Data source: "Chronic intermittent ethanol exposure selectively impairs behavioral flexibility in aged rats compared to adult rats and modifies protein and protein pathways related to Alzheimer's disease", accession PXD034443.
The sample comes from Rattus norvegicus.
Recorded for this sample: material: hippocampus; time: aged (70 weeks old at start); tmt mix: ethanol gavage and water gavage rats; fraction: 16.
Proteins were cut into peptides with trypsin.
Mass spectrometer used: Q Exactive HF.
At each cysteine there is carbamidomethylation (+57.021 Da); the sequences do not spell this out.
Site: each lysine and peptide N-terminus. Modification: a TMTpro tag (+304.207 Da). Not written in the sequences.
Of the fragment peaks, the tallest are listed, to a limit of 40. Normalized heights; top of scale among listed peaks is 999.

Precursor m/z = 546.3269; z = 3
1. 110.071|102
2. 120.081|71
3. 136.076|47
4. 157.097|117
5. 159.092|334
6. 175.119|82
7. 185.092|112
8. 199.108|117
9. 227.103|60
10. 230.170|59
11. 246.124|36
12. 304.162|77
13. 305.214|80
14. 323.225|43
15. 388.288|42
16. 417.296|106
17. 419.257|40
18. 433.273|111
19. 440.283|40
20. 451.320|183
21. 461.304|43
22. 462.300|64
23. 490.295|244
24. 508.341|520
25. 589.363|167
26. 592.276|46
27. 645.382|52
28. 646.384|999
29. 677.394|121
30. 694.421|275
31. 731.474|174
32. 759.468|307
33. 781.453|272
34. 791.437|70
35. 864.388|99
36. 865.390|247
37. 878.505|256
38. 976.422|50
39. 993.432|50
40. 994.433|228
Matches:
1) GGAVGIPSWGK - 99%
PTMs: only the fixed ones; Monoisotopic mass: 1635.9594 Da; Share of listed intensity explained: 69%; Protein match: Terpene cyclase/mutase family member (Lss, A6JKC8); Residues: 185-195; Neutral mass: 1635.959 Da; Order taken from the database: G1-G2
Matched peaks: 451.320 y1; 508.341 y2; 694.421 y3; 781.453 y4; 878.505 y5; 419.257 b2; 490.295 b3; 589.363 b4; 646.384 b5; 759.468 b6; 677.394 y3-NH3; 462.300 a3; 731.474 a6; 157.097 internal VG; 185.092 internal PS; 159.092 Imm-W; 305.214 intact tag